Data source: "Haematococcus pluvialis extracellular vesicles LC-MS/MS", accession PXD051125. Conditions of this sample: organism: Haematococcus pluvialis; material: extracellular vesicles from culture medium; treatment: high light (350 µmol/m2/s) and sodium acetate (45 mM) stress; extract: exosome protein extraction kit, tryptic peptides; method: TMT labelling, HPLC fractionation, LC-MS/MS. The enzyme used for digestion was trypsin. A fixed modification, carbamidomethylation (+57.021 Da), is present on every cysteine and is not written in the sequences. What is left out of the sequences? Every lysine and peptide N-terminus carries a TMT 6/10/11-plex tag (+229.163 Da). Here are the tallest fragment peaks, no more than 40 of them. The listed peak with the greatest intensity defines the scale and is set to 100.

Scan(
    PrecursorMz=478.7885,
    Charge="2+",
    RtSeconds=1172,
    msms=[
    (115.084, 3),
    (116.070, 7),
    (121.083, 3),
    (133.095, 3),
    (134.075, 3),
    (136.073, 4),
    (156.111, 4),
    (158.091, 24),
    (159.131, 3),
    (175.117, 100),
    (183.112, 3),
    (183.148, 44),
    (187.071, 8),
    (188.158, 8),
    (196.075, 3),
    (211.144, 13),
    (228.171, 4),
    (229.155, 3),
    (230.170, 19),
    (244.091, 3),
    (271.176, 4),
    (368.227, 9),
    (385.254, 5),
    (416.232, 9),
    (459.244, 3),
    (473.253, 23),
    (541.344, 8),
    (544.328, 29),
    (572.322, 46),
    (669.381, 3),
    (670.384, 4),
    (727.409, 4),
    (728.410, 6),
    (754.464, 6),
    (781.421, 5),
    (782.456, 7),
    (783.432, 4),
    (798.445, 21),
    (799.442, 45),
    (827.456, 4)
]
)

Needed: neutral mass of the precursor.
Neutral mass: 955.562 Da; formula: (m/z − 1.00728) × 2.

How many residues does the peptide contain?
Its length is 7 residues.

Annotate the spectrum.
158.091: y1-NH3, 175.117: y1, 183.148: int. PL-CO, 187.071: int. EG, 211.144: int. PL, 230.170: whole tag, 271.176: y5++, 368.227: y3-NH3, 385.254: y3, 416.232: b2, 473.253: b3, 541.344: y5, 544.328: a4, 572.322: b4, 669.381: b5, 670.384: y6, 754.464: a6, 782.456: b6

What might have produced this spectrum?
GEGVPLR [firm, 99%]